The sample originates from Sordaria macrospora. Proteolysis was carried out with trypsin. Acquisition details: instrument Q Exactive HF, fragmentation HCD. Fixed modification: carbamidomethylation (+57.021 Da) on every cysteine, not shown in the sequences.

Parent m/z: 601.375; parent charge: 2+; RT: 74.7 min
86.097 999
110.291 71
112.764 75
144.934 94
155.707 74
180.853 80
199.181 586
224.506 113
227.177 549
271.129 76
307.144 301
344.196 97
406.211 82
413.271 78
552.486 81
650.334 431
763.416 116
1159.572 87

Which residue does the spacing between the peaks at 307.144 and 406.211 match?
Difference 99.067, in line with valine (V) (residue mass 99.068).

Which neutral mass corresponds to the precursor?
That works out to 1200.735 Da: (m/z − 1.00728) × 2.

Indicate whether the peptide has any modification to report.
No, there is none to report.

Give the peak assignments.
y2 307.144, y3 406.211, y5 650.334, y6 763.416, b2 227.177, a2 199.181, internal PFV 344.196, immonium L/I 86.097

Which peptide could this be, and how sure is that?
LLIVIPFVCK
Conf.: near certain
Next best: n/a

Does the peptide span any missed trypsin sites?
No missed cleavages.

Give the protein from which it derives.
General negative regulator of transcription subunit 1 (SMACR_03402, A0A8S8ZQ14), residues 971 to 980.

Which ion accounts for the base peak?
The peak at m/z 86.097 belongs to immonium L/I, i.e. the immonium ion of leucine or isoleucine.

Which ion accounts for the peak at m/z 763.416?
You are looking at y6 at m/z 763.416, which corresponds to the last 6 residues (IPFVCK), charge 1+.